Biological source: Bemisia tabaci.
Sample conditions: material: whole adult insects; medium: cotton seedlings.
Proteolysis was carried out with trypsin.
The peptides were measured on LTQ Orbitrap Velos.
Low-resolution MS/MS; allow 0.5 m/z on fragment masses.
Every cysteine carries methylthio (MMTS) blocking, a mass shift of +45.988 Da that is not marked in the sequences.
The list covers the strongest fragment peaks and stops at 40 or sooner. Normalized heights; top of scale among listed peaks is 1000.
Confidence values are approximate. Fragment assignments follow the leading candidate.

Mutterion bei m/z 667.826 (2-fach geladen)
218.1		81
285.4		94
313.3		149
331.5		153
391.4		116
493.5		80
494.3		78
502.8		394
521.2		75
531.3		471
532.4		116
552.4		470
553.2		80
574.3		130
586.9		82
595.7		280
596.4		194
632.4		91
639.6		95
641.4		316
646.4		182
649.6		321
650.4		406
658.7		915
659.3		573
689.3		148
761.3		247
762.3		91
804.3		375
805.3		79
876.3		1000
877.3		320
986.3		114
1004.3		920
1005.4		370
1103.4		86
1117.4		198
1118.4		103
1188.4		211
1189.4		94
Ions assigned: 218.1 is y2, 531.3 is y5, 646.4 is y6, 761.3 is y7, 876.3 is y8, 1103.4 is y10, 552.4 is y10^2, 595.7 is y11^2, 639.6 is y12^2, 574.3 is b6, 689.3 is b7, 804.3 is b8, 1117.4 is b11, 1188.4 is b12, 586.9 is y11-18^2, 502.8 is y9^2 or b10^2, 1004.3 is y9 or b10, 658.7 is precursor-18^2, 532.4 is y5 iso1, 762.3 is y7 iso1, 805.3 is b8 iso1, 877.3 is y8 iso1, 1118.4 is b11 iso1, 1189.4 is b12 iso1
Leading candidate: GSSVKDDDAEIAK
Estimated probability: 0.99
Modifications: none | Calculated mass: 1333.6361 Da | Share of listed intensity explained: 69% | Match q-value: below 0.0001 | Protein: Pyrroline-5-carboxylate reductase (BEMITA_LOCUS11433, A0A9P0F807) | Residues: 136-148 | Protein's organism: Bemisia tabaci | Precursor neutral mass: 1333.637 Da | Stretches of unproven order: V4-K5, A9-I11